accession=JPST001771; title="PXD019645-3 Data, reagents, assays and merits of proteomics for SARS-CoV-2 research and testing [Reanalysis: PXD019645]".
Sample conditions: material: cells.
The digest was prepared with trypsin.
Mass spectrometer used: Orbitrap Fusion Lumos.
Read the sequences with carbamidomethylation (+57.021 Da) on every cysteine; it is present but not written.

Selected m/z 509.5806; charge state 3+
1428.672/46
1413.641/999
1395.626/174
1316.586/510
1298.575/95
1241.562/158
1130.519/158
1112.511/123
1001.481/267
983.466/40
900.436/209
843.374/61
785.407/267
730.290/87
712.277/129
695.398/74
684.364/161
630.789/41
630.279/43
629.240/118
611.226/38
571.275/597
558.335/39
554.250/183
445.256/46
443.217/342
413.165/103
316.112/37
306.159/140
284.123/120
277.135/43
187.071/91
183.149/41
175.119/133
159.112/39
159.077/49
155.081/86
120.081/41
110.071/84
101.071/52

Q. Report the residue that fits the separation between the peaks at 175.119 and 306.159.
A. The observed gap, 131.040, agrees with the residue mass of methionine (M), 131.040.

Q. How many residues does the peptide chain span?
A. The peptide is 13 residues long.

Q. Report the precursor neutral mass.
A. The expression (m/z − 1.00728) × 3 evaluates to 1525.720 Da.

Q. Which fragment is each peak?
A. 101.071 is imm Q, 110.071 is imm H, 155.081 is int PG, 159.077 is int GE-CO, 175.119 is y1, 183.149 is a2, 187.071 is int GE, 284.123 is int PGE, 306.159 is y2, 316.112 is int GEE, 413.165 is int PGEE, 443.217 is y3, 554.250 is y4-NH3, 571.275 is y4, 629.240 is int PGEETD, 684.364 is y5, 785.407 is y6, 843.374 is b8, 900.436 is y7, 983.466 is y8-H2O, 1001.481 is y8, 1112.511 is y9-H2O, 1130.519 is y9, 1241.562 is y10-H2O, 1298.575 is y11-H2O, 1316.586 is y11, 1395.626 is y12-H2O, 1413.641 is y12

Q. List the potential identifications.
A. IPGEETDTIQHMR
Conf.: near certain

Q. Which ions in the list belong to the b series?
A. b8.